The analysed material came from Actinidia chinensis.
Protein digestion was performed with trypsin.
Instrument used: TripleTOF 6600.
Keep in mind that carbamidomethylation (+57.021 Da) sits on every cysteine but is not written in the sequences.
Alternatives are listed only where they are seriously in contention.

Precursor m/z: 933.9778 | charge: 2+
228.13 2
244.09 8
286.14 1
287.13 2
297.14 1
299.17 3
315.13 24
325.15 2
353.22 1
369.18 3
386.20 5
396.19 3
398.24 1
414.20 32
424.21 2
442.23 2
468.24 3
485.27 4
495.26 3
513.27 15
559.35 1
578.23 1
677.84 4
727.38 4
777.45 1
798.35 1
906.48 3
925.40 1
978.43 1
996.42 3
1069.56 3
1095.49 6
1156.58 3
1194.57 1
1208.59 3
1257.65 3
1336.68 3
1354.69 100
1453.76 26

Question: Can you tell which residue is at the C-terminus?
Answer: K, that is, lysine.

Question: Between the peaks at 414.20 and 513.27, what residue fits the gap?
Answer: The gap amounts to 99.07; the matching residue is valine (V) at residue mass 99.07.

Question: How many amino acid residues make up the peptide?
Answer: It has 18 residues.

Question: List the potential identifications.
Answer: DAGAVVPTSYEAFEAVIK [99%]

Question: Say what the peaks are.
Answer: {"228.13": "internal GAV", "244.09": "b3", "287.13": "a4", "299.17": "internal AGAV", "315.13": "b4", "386.20": "a5", "396.19": "b5-H2O", "414.20": "b5", "485.27": "a6", "495.26": "b6-H2O", "513.27": "b6", "559.35": "y5", "677.84": "y12++", "727.38": "y13++", "777.45": "y7", "906.48": "y8", "1069.56": "y9", "1156.58": "y10", "1257.65": "y11", "1336.68": "y12-H2O", "1354.69": "y12", "1453.76": "y13"}